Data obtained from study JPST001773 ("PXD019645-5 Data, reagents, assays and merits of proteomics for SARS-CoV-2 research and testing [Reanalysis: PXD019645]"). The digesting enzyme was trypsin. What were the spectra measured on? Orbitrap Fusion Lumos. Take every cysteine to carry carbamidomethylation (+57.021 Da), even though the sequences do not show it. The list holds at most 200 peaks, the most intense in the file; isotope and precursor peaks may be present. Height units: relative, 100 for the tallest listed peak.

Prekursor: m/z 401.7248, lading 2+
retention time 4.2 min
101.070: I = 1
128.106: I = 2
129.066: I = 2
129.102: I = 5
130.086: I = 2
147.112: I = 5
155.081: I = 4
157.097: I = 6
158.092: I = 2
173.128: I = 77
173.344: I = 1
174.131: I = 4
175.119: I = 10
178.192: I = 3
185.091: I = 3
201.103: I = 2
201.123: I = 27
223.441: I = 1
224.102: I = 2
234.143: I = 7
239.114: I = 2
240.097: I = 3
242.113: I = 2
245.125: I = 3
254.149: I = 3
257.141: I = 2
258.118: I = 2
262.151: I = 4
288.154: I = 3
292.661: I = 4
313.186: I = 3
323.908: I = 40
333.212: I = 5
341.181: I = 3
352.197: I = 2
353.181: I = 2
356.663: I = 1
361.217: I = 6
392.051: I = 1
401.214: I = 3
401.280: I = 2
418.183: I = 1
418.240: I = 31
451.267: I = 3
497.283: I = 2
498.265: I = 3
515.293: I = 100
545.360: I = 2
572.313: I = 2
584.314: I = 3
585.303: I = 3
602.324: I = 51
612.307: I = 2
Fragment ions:
175.119 → y1 +R
262.151 → y2 +S
361.217 → y3 +V
418.240 → y4 +G
515.293 → y5 +P
602.324 → y6 +S
201.123 → b2 +SL
288.154 → b3 +S
158.092 → y1-NH3
245.125 → y2-NH3
497.283 → y5-H2O
498.265 → y5-NH3
584.314 → y6-H2O
585.303 → y6-NH3
292.661 → y6-H2O++
173.128 → a2
129.102 → GV-CO internal
155.081 → PG internal
157.097 → GV internal
185.091 → SP internal
224.102 → SPG-H2O internal
242.113 → SPG internal
254.149 → PGV internal
341.181 → SPGV internal
174.131 → a2 13C
Candidate peptides:
#1 SLSPGVSR [99%]
Mods: none
Chemical formula: C33H59N11O12
Calculated monoisotopic mass: 801.4345 Da
Precursor error: +0.7 ppm
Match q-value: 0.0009